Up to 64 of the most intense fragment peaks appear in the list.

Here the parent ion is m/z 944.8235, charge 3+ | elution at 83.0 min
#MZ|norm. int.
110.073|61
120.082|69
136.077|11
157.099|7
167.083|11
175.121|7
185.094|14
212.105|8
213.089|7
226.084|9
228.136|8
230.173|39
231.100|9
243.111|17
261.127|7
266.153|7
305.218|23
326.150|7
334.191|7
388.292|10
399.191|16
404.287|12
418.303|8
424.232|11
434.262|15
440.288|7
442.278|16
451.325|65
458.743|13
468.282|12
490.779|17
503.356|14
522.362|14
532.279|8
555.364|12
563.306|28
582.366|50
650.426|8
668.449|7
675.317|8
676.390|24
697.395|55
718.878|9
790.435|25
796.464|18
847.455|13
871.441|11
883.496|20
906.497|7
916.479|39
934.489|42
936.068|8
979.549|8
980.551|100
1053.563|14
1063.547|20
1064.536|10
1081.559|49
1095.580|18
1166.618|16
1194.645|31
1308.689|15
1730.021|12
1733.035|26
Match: [TMTpro]-EELNGSFLNQTEADPSVDMK[TMTpro], probability 0.99
Modified residues: a TMTpro tag on the N-terminus and a TMTpro tag on K20 | Elemental formula: C109[13C]14H196N26[15N]4O43S | Precursor error: +12.1 ppm | Share of listed intensity explained: 69% | Bonds covered: 17 of 19 | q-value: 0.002 | Protein match: Serine/arginine repetitive matrix protein 2 (Srrm2, Q8BTI8) | Residues: 1310-1329 | Precursor neutral mass: 2831.449 Da | Residues the ladder does not order: Q10-E12
Fragment assignments: y1 at 451.325, y2 at 582.366, y3 at 697.395, y4 at 796.464, y5 at 883.496, y6 at 980.551, y6++ at 490.779, y7 at 1095.580, y8 at 1166.618, b1 at 434.262, b2 at 563.306, b3 at 676.390, b4 at 790.435, b5 at 847.455, b6 at 934.489, b7 at 1081.559, b8 at 1194.645, b9 at 1308.689, b6-H2O at 916.479, b7-H2O at 1063.547, b7-NH3 at 1064.536, a6 at 906.497, a7 at 1053.563, int PS-CO at 157.099, int PS-H2O at 167.083, int PS at 185.094, int DP at 213.089, int LN at 228.136, int TE at 231.100, int NQ at 243.111, int DPSV at 399.191, imm(F) at 120.082, whole tag at 305.218

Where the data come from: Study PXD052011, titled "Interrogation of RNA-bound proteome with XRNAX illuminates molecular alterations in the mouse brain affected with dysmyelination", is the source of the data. Organism: Mus musculus. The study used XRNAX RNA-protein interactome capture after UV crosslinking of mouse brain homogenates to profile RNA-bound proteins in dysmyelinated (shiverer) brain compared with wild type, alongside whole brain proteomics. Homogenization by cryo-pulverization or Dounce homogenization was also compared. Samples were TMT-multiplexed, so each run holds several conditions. Experimental condition: material: whole brain. Digestion: trypsin. Acquired on Q Exactive HF-X with HCD.